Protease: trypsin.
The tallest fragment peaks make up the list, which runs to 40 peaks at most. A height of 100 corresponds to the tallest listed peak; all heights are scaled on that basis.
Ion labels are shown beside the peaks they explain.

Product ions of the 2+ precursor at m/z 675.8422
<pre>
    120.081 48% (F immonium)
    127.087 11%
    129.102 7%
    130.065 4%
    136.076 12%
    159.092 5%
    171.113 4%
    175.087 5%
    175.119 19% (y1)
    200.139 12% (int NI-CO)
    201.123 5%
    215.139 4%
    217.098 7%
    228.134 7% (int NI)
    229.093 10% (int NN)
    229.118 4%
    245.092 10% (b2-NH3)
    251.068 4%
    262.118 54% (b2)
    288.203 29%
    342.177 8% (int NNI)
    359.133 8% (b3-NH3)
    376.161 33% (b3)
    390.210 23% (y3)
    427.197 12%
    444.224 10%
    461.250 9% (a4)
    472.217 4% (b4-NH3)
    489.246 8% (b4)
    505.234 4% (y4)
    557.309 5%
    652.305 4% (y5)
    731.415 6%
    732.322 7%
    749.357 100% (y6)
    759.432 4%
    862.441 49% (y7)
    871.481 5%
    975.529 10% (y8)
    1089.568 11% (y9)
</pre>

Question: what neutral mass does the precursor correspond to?
A neutral mass of 1349.670 Da follows from (m/z − 1.00728) × 2.

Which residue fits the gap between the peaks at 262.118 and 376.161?
The gap equals 114.043 and corresponds to asparagine (N), which has a residue mass of 114.043.

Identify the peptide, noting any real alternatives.
FNNILPFDNTR
Match probability: 99%

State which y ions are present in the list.
y1, y3, y4, y5, y6, y7, y8 and y9.

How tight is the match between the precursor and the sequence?
m/z (calc) = 675.8437; error = -2.2 ppm.

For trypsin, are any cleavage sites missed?
None present.

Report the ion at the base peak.
m/z 749.357: y6, the last 6 residues (PFDNTR), charge 1+.